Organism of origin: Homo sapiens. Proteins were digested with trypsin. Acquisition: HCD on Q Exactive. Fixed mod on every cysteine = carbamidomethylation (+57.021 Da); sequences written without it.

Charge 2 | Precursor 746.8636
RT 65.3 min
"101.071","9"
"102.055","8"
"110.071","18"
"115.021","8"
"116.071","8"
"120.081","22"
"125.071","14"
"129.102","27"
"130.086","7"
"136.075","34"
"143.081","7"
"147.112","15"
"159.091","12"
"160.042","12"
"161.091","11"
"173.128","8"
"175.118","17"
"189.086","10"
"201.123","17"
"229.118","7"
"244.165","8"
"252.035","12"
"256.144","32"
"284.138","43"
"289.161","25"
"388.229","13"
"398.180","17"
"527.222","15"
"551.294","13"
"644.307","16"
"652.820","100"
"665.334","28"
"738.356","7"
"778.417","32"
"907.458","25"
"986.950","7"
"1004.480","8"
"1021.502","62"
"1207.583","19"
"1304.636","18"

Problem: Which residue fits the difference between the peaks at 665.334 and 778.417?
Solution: Observed difference: 113.083. Matching residue: leucine or isoleucine (L/I). Residue mass: 113.084.

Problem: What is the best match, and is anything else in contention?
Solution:
* STPWNELNYVGGR - secure, 99%

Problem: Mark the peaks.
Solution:
m/z 175.118: y1
m/z 289.161: y3
m/z 388.229: y4
m/z 551.294: y5
m/z 665.334: y6
m/z 778.417: y7
m/z 907.458: y8
m/z 1021.502: y9
m/z 1207.583: y10
m/z 1304.636: y11
m/z 652.820: y11²⁺
m/z 189.086: b2
m/z 1004.480: y9-NH3
m/z 644.307: y11-NH3²⁺
m/z 161.091: a2
m/z 256.144: int. PW-CO
m/z 284.138: int. PW
m/z 398.180: int. PWN
m/z 527.222: int. PWNE
m/z 102.055: E immonium
m/z 136.075: Y immonium
m/z 159.091: W immonium

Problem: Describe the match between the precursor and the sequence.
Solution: A theoretical m/z of 746.8626 puts the error at +1.3 ppm.

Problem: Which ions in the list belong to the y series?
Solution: y1, y3, y4, y5, y6, y7, y8, y9, y10 and y11.